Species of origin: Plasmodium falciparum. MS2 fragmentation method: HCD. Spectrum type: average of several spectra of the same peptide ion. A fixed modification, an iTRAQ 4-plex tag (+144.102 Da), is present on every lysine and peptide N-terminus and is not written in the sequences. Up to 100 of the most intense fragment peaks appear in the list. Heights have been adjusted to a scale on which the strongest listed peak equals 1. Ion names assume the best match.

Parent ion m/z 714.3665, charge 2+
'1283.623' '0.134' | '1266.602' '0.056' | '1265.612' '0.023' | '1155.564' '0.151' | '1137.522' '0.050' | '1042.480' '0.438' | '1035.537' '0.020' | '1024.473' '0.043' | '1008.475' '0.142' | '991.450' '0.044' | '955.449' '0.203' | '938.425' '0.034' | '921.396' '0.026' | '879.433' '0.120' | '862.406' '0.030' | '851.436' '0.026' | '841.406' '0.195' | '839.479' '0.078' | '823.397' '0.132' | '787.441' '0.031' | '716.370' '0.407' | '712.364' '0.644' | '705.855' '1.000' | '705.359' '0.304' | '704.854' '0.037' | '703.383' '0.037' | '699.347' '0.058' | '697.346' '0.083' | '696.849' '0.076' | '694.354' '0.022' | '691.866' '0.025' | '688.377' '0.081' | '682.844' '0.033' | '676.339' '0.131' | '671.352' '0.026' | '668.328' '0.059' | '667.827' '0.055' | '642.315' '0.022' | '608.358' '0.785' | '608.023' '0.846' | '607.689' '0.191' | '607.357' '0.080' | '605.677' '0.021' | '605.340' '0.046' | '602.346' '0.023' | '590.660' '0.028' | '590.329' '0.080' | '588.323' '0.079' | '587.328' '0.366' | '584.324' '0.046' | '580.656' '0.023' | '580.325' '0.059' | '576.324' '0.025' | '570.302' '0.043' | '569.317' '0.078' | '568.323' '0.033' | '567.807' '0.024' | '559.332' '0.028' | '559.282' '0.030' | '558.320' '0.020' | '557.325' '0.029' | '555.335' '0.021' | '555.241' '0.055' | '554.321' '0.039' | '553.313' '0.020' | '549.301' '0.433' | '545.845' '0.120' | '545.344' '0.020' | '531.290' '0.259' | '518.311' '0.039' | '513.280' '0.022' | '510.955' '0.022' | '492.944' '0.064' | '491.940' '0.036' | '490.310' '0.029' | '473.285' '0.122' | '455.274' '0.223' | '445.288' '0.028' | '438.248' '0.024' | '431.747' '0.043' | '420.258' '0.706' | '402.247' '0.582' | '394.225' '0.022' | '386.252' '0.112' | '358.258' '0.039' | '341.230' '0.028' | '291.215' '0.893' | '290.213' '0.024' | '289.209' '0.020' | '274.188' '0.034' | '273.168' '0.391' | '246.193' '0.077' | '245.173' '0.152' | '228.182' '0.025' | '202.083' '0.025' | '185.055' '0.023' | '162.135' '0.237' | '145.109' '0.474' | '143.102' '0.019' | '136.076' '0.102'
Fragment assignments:
291.215,y1 +K
420.258,y2 +E
549.301,y3 +E
712.364,y4 +Y
841.406,y5 +E
955.449,y6 +N
1042.480,y7 +S
1155.564,y8 +I
273.168,b1 +Q
386.252,b2 +I
473.285,b3 +S
587.328,b4 +N
716.370,b5 +E
879.433,b6 +Y
1008.475,b7 +E
1137.522,b8 +E
274.188,y1-NH3
402.247,y2-H2O
531.290,y3-H2O
694.354,y4-H2O
823.397,y5-H2O
938.425,y6-NH3
1024.473,y7-H2O
455.274,b3-H2O
569.317,b4-H2O
570.302,b4-NH3
699.347,b5-NH3
862.406,b6-NH3
991.450,b7-NH3
245.173,a1
358.258,a2
445.288,a3
559.332,a4
688.377,a5
851.436,a6
705.359,parent-H2O^2+
705.855,parent-NH3^2+
202.083,int(SN)
136.076,imm Y
145.109,intact tag
588.323,b4 13C
Possible sequences:
- QISNEYEEK, probability 0.99
Elemental formula: C56[13C]6H98N14[15N]2O22 | Matched intensity: 68% | Backbone bonds with an ion: 8 of 8 | Residues the ladder does not order: none